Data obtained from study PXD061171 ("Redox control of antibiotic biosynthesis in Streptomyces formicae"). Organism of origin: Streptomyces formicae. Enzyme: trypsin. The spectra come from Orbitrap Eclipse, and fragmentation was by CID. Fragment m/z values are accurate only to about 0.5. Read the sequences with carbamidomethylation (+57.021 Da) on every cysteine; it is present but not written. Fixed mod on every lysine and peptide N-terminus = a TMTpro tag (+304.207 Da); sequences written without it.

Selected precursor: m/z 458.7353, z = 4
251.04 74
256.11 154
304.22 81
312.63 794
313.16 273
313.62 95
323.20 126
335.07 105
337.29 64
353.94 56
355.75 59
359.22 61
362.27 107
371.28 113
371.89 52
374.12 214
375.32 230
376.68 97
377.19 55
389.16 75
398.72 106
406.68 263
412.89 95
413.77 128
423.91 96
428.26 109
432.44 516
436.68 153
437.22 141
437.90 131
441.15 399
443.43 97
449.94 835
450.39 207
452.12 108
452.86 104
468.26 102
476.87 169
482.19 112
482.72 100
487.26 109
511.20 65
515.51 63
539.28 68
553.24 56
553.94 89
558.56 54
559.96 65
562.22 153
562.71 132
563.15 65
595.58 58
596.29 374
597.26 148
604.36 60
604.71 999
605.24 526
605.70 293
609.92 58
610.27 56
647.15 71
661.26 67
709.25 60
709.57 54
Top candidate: YAGICHSDIHQAR
Confidence: secure
Runners-up: n/a
Modified residues: only the fixed ones
Mass error: +0.1 ppm
Matched intensity: 30%
Backbone bonds with an ion: 8 of 12
Neutral mass: 1830.912 Da
Order not shown by the fragments: S7-D8, I9-H10, Q11-R13
Ion assignments:
ion	m/z
y5++	312.63
y3	374.12
y7++	413.77
b1	468.26
y8++	482.19
b2	539.28
y9++	562.22
b3	596.29
b3 isotope	597.26
b8++	604.71
b4	709.57